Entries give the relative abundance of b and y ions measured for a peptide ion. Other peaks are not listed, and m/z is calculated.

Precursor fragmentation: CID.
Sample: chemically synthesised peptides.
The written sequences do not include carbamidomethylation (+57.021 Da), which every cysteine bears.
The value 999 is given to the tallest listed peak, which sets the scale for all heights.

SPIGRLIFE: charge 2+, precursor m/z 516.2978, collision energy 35
737.467:999 [b7] / 295.129:739 [y2] / 442.771:350 [b8^2+] / 884.535:310 [b8] / 734.420:300 [y6] / 424.255:210 [y7^2+]
472.782:210 [y8^2+] / 847.504:150 [y7] / 624.383:90 [b6] / 298.176:70 [b3] / 355.198:50 [b4] / 369.237:50 [b7^2+]
408.213:40 [y3] / 148.060:30 [y1] / 185.092:30 [b2] / 511.299:30 [b5] / 677.398:20 [y5]

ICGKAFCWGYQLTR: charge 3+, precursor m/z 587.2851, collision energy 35
743.867:999 [y12^2+] / 823.882:629 [y13^2+] / 737.394:290 [y6] / 517.309:200 [y4] / 680.373:180 [y5] / 389.251:110 [y3]
677.344:110 [b6] / 512.231:100 [b8^2+] / 923.473:90 [y7] / 274.122:70 [b2] / 542.256:70 [y8^2+] / 837.375:70 [b7]
462.240:60 [y7^2+] / 276.167:50 [y2] / 530.276:50 [b5] / 540.741:50 [b9^2+] / 622.273:50 [b10^2+] / 686.302:50 [b11^2+]
419.191:40 [b7^2+] / 742.844:40 [b12^2+] / 340.690:30 [y5^2+] / 459.238:30 [b4] / 793.368:30 [b13^2+] / 369.201:20 [y6^2+]
651.308:20 [y10^2+] / 715.356:20 [y11^2+] / 1080.475:20 [b9] / 331.143:10 [b3] / 615.790:10 [y9^2+] / 1023.454:10 [b8]
1083.504:10 [y8]

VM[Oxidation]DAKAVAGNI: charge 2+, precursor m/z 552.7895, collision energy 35
544.309:999 [y6] / 731.376:904 [b7] / 487.242:864 [b10^2+] / 858.468:607 [y9] / 802.413:486 [b8] / 859.434:459 [b9]
374.203:391 [y4] / 503.255:283 [y10^2+] / 473.272:216 [y5] / 433.175:203 [b4] / 672.404:189 [y7] / 247.111:135 [b2]
303.166:135 [y3] / 362.138:135 [b3] / 632.307:135 [b6] / 743.441:122 [y8] / 973.477:122 [b10] / 430.221:108 [b9^2+]
246.145:95 [y2] / 429.738:81 [y9^2+] / 401.710:67 [b8^2+] / 372.224:54 [y8^2+] / 366.191:40 [b7^2+] / 561.270:27 [b5]
336.706:13 [y7^2+]

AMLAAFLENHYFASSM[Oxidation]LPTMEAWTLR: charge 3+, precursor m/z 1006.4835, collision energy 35
1104.551:999 [y9] / 957.450:460 [b17^2+] / 1315.100:350 [b23^2+] / 1479.709:210 [b13] / 900.908:200 [b16^2+] / 1408.672:190 [b12]
1316.122:170 [y22^2+] / 775.410:150 [y6] / 1217.635:150 [y10] / 1422.166:140 [b25^2+] / 769.871:130 [y13^2+] / 1365.624:130 [b24^2+]
575.330:120 [y4] / 646.367:120 [y5] / 805.389:120 [y14^2+] / 1186.542:110 [b21^2+] / 1222.060:110 [b22^2+] / 389.251:100 [y3]
552.779:100 [y9^2+] / 906.450:100 [y7] / 1566.741:100 [b14] / 726.355:90 [y12^2+] / 1122.020:70 [b20^2+] / 1280.604:70 [y21^2+]
1913.892:70 [b17] / 609.321:60 [y10^2+] / 1150.527:60 [y19^2+] / 1364.670:60 [y11] / 740.358:50 [b13^2+] / 783.874:50 [b14^2+]
878.923:50 [y15^2+] / 1261.603:50 [b11] / 682.839:40 [y11^2+] / 718.396:40 [b7] / 960.455:40 [y16^2+] / 961.481:40 [b9]
1056.500:40 [b19^2+] / 605.312:30 [b6] / 704.840:30 [b12^2+] / 847.438:30 [b8] / 1098.540:30 [b10] / 1351.641:30 [y23^2+]
1451.702:30 [y12] / 1538.734:30 [y13] / 1653.773:30 [b15] / 1800.808:30 [b16] / 827.390:20 [b15^2+] / 1028.985:20 [y17^2+]
1086.006:20 [y18^2+] / 1207.069:20 [y20^2+] / 1609.771:20 [y14]

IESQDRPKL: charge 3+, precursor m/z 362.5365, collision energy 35
422.238:999 [y7^2+] / 486.759:749 [y8^2+] / 477.754:290 [b8^2+] / 243.134:160 [b2] / 413.706:20 [b7^2+] / 513.351:20 [y4]
257.179:10 [y4^2+] / 628.378:10 [y5]

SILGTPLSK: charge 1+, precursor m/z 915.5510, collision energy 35
444.282:999 [y4] / 715.435:330 [y7] / 602.351:210 [y6] / 545.329:80 [y5] / 769.445:70 [b8] / 682.413:40 [b7]
472.277:30 [b5] / 569.329:30 [b6] / 347.229:20 [y3]